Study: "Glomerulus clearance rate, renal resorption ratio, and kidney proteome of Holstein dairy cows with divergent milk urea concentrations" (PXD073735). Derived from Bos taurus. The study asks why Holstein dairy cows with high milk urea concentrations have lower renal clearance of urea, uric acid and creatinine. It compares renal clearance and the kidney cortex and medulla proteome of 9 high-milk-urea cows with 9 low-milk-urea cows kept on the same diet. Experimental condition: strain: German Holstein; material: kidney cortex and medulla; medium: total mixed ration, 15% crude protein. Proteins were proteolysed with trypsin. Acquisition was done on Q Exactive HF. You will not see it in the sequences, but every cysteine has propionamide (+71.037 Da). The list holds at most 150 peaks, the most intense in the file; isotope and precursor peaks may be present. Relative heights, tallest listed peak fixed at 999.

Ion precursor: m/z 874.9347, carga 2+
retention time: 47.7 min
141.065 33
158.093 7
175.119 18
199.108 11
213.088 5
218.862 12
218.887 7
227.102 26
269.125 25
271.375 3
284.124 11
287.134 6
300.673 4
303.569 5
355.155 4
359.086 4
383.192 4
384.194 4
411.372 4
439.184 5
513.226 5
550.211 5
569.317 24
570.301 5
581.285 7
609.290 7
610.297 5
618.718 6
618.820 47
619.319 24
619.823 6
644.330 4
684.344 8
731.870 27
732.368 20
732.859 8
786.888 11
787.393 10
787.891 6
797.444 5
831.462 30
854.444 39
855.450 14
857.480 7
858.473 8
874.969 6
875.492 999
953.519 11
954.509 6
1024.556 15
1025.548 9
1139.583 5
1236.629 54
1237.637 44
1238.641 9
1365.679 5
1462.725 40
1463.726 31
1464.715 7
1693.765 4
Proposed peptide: GTQPEPDAVGLDSGHIR
Confidence: near certain
Modifications: none; Precursor error: +3.4 ppm; Share of listed intensity explained: 34%; Cleavages seen: 10 of 16; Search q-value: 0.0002; Source protein: Thiosulfate sulfurtransferase (TST, P00586); Observed mass: 1747.855 Da; Termini: one end was not made by the enzyme
Ions assigned: 1236.629 is y12, 618.820 is y12^2+, 1237.637 is y12 isotope, 1462.725 is y14, 854.444 is y8, 141.065 is b2-H2O, 1463.726 is y14 isotope, 731.870 is y14^2+, 227.102 is int. PE, 269.125 is b3-H2O, 569.317 is y5, 619.319 is y12^2+ isotope, 732.368 is y14^2+ isotope, 175.119 is y1, 1024.556 is y10, 855.450 is y8 isotope, 199.108 is int. PE-CO, 284.124 is int. PDA, 786.888 is y15-H2O^2+, 953.519 is y9, 787.393 is y15-H2O^2+ isotope, 1238.641 is y12 2nd isotope, 684.344 is y6, 609.290 is int. PEPDAV, 158.093 is y1-NH3, 787.891 is y15-H2O^2+ 2nd isotope, 619.823 is y12^2+ 2nd isotope, 287.134 is b3, 1365.679 is y13, 1139.583 is y11, 213.088 is int. PD, 610.297 is int. PEPDAV isotope, 439.184 is int. PEPD, 383.192 is int. PDAV